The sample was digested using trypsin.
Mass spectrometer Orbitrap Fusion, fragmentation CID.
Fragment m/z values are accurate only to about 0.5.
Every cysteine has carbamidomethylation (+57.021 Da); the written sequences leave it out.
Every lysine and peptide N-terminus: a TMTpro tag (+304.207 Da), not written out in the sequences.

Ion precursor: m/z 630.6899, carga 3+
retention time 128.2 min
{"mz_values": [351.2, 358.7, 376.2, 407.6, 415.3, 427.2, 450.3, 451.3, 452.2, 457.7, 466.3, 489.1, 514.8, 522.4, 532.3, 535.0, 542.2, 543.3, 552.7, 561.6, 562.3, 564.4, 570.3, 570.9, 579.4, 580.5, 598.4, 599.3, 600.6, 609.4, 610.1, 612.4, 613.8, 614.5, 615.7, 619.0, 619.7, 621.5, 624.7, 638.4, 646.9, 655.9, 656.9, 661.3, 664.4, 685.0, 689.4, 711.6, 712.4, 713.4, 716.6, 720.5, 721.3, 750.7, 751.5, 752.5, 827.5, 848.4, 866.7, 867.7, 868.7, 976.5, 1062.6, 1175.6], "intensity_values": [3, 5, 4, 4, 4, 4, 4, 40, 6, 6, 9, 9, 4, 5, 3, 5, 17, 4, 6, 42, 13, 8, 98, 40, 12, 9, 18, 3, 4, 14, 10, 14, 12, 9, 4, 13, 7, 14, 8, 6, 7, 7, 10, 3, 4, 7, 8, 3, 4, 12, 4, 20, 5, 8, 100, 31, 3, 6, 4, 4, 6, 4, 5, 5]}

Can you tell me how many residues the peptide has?
A total of 12 residues.

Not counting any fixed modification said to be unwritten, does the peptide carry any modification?
No.

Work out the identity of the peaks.
451.3 = y1+, 598.4 = y2+, 713.4 = y3+, 827.5 = y4+, 570.3 = y8++, 638.4 = b3+, 751.5 = b4+, 848.4 = b5+, 976.5 = b7+, 489.1 = b7++, 532.3 = b8++, 646.9 = b10++, 720.5 = b11++, 561.6 = y8-H2O++, 452.2 = y1+ isotope, 599.3 = y2+ isotope, 752.5 = b4+ isotope

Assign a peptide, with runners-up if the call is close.
1) YGLIPGASNDFK	secure

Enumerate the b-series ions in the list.
b3, b4, b5, b7, b8, b10 and b11.